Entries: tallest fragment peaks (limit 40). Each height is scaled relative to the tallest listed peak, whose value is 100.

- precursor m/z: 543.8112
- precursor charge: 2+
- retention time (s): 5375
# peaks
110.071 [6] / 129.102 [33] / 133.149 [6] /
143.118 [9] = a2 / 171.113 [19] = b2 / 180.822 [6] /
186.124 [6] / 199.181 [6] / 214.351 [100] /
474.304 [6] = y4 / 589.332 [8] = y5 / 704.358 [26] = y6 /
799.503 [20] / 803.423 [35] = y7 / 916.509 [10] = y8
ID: VAIVDDSLVR - 0.99
Modifications: none
Share of listed intensity explained: 38%
Observed mass: 1085.608 Da
Residues the ladder does not order: V1-A2, S7-R10

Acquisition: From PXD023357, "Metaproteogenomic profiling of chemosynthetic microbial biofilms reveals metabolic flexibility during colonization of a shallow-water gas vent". Recorded for this sample: organism: microbial mat metagenome (Epsilon- and Gammaproteobacteria); material: filamentous microbial biofilm; setting: shallow-water marine gas vent, about 3 m depth; extract: total protein, Laemmli buffer and urea, in-gel trypsin digest; method: label-free nanoLC-MS/MS, C18, Q Exactive HF, data-dependent acquisition. The protease here was trypsin.